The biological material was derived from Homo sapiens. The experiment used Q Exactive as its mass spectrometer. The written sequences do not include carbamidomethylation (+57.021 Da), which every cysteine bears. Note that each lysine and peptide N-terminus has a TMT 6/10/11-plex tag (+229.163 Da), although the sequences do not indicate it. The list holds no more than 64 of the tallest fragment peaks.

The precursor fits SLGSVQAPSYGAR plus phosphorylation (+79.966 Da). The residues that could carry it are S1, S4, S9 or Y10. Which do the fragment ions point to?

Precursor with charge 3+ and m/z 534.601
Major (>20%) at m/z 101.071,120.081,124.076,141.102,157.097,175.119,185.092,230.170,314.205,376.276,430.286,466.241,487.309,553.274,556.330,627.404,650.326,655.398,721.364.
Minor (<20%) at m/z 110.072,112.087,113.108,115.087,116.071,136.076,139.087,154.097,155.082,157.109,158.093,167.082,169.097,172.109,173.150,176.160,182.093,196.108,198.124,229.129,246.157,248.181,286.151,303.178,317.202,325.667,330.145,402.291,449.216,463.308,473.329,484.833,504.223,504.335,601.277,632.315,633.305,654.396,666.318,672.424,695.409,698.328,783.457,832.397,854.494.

On the basis of b1+ at 317.202, b2+ at 430.286 and b3+ at 487.309, the site that fits is S4, not S1. For y5+ at 553.274, y6+ at 650.326 and y7+ at 721.364, S4 gives a match and placement on S9 gives none. Modification at S4 explains y5+ at 553.274, y6+ at 650.326 and y7+ at 721.364; modification at Y10 does not. Answer: S4 (SLGS(+79.97)VQAPSYGAR).

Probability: 0.99
Fragment matches: immonium Q = 101.071, immonium R-NH3 = 112.087, immonium Y = 136.076, int(AP-CO) = 141.102, int(PS-CO) = 157.097, y1-H2O+ = 157.109, y1-NH3+ = 158.093, int(PS-H2O) = 167.082, int(AP) = 169.097, y1+ = 175.119, int(PS) = 185.092, y2-NH3+ = 229.129, cleaved tag = 230.170, y2+ = 246.157, y3-NH3+ = 286.151, y3+ = 303.178, b1+ = 317.202, y6++ = 325.667, a2+ = 402.291, b2+ = 430.286, y4-NH3+ = 449.216, y4+ = 466.241, b3+ = 487.309, y5+ = 553.274, b4-H3PO4+ = 556.330, y6-H2O+ = 632.315, y6-NH3+ = 633.305, y6+ = 650.326, b5-H3PO4+ = 655.398, y7+ = 721.364, b6-H3PO4+ = 783.457, y8-NH3+ = 832.397, b7-H3PO4+ = 854.494